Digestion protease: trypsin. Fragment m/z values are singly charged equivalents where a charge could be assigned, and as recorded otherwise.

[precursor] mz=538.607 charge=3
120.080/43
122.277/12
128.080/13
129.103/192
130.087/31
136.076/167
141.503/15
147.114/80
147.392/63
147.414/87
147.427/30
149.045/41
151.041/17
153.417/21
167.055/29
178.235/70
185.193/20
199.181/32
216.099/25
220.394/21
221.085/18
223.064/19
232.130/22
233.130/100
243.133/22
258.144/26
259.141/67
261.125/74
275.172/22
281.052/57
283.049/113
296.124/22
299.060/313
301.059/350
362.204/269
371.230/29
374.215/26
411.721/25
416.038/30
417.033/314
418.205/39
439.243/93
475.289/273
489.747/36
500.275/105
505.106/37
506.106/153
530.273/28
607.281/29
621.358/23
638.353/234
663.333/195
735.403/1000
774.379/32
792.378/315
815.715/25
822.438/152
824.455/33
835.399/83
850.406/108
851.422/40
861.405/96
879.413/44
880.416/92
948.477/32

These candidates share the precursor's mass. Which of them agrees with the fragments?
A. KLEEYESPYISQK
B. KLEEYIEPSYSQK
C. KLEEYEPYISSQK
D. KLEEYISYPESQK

Answer A: KLEEYESPYISQK.

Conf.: 99%
Peak labels: 147.11 = y1 | 275.17 = y2 | 362.20 = y3 | 475.29 = y4 | 638.35 = y5 | 735.40 = y6 | 822.44 = y7 | 411.72 = y7 2+ | 371.23 = b3 | 500.28 = b4 | 663.33 = b5 | 792.38 = b6 | 879.41 = b7 | 129.10 = y1-H2O | 130.09 = y1-NH3 | 258.14 = y2-NH3 | 861.41 = b7-H2O | 851.42 = a7 | 216.10 = internal SQ | 233.13 = internal PY-CO | 243.13 = internal LE | 261.13 = internal PY | 136.08 = imm. Y